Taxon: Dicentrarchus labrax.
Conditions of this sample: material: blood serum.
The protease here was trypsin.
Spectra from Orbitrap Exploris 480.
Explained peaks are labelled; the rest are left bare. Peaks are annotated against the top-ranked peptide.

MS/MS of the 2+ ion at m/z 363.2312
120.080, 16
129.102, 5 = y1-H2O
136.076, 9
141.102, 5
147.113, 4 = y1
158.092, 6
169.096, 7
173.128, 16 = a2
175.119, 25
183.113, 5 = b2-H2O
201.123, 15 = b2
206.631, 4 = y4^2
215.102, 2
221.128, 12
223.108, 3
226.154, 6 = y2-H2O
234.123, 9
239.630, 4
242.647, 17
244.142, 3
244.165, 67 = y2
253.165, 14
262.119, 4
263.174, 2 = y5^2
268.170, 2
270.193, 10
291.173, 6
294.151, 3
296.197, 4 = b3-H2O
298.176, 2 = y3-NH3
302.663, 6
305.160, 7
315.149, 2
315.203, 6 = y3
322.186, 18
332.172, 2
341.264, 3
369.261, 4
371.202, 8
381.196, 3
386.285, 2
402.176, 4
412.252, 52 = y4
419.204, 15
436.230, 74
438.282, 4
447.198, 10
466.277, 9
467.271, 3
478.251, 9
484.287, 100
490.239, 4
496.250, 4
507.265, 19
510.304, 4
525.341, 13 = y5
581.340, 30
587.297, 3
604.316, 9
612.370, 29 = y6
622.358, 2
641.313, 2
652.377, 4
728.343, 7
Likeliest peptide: LSIPAPK
Confidence: 99%
Elemental formula: C34H60N8O9 | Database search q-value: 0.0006 | Residues whose order the peaks leave open: none
Probable second peptide in the scan: LRVDPANFR, charge 3, m/z 363.20; its peaks: y1 175.119, b2 270.193, y2 322.186, b3 369.261, y3 436.230, b4 484.287, y4 507.265, b5 581.340, y5 604.316, b6 652.377